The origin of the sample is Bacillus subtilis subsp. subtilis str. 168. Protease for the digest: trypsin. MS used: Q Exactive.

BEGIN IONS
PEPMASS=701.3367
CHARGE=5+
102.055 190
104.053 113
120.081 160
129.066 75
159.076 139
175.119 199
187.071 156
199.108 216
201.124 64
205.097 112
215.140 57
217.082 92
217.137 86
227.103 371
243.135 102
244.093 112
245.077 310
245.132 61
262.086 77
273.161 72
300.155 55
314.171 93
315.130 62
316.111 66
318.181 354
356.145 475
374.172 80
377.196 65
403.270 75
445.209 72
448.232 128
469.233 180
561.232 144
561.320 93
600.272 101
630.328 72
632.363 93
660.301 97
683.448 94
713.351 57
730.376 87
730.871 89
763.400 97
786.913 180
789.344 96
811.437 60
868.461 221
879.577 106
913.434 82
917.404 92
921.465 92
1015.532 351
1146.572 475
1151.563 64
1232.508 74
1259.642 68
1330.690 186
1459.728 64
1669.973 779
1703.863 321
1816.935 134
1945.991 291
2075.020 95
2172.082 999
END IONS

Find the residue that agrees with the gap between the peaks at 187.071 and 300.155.
The separation is 113.084, consistent with leucine or isoleucine (L/I) at residue mass 113.084.

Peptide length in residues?
31 residues.

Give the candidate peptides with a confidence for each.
{"DAINM(ox)VEAGADEVPEEIMLEAIMFGHEEIKR": "99%"}

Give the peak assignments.
imm(E) (102.055) | imm(M) (104.053) | imm(F) (120.081) | int. AG (129.066) | a2 (159.076) | y1 (175.119) | b2 (187.071) | int. PE-CO (199.108) | int. FG (205.097) | int. EI-CO (215.140) | int. DE-CO (217.082) | int. IM-CO (217.137) | int. PE (227.103) | int. EI (243.135) | int. GAD (244.093) | int. DE (245.077) | int. IM (245.132) | int. NM(ox) (262.086) | b3 (300.155) | int. LEA (314.171) | int. AGAD (315.130) | int. ADE (316.111) | int. PEE (356.145) | int. EIM (374.172) | int. MLEA (445.209) | b5 (561.232) | int. PEEIM (600.272) | y10 2+ (630.328) | b6 (660.301) | int. PEEIML (713.351) | y12 2+ (730.376) | y12 2+ 13C (730.871) | y13 2+ (786.913) | b7 (789.344) | y6 (811.437) | y7 (868.461) | b9 (917.404) | y8 (1015.532) | y9 (1146.572) | b12 (1232.508) | y10 (1259.642) | y11 (1330.690) | y12 (1459.728) | y14 (1703.863) | y15 (1816.935) | y16 (1945.991) | y17 (2075.020) | y18 (2172.082)

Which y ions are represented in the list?
y1, y6, y7, y8, y9, y10, y11, y12, y13, y14, y15, y16, y17 and y18.

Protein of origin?
Polyribonucleotide nucleotidyltransferase (pnp, P50849), residues 184 to 214.

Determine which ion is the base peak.
m/z 2172.082 = y18; the last 18 residues (PEEIMLEAIMFGHEEIKR), charge 1+.